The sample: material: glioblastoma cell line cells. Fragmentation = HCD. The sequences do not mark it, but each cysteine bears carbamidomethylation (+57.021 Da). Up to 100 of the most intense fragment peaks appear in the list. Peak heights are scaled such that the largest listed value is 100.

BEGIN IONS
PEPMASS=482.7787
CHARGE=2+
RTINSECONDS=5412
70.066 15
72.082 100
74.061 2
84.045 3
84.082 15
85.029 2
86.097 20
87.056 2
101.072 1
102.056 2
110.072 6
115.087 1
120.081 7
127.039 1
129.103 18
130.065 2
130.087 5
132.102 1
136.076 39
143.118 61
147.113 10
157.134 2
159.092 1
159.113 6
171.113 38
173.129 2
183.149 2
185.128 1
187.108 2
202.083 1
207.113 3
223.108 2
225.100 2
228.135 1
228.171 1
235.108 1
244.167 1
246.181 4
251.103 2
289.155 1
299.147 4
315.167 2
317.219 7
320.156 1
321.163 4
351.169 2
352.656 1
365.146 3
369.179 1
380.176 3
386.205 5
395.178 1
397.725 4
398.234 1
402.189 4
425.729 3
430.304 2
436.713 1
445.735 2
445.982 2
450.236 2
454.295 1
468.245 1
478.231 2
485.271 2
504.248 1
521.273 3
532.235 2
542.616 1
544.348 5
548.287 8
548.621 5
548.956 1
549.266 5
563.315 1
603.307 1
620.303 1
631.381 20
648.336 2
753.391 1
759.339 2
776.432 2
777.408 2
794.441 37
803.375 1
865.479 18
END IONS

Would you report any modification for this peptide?
None to report.

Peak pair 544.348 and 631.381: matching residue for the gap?
The step is 87.033; serine (S) has residue mass 87.032 and matches it.

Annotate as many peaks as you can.
147.11 [y1 +K] | 246.18 [y2 +V] | 317.22 [y3 +A] | 430.30 [y4 +L] | 544.35 [y5 +N] | 631.38 [y6 +S] | 794.44 [y7 +Y] | 397.73 [y7^2] | 865.48 [y8 +A] | 171.11 [b2 +VA] | 648.34 [b6] | 129.10 [y1-18] | 130.09 [y1-17] | 228.17 [y2-18] | 776.43 [y7-18] | 777.41 [y7-17] | 143.12 [a2] | 157.13 [LA-28 internal] | 185.13 [LA internal] | 202.08 [SN internal] | 207.11 [AY-28 internal] | 223.11 [YS-28 internal] | 228.14 [NL internal] | 235.11 [AY internal] | 251.10 [YS internal] | 315.17 [SNL internal] | 365.15 [YSN internal] | 386.21 [SNLA internal] | 478.23 [YSNL internal] | 72.08 [imm(V)] | 84.08 [imm(K-17)] | 86.10 [imm(L/I)] | 87.06 [imm(N)] | 136.08 [imm(Y)]

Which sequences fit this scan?
VAYSNLAVK, probability 99%

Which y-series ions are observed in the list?
y1, y2, y3, y4, y5, y6, y7 and y8.

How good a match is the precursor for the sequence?
We calculate m/z 482.7767, so the error is +4.1 ppm.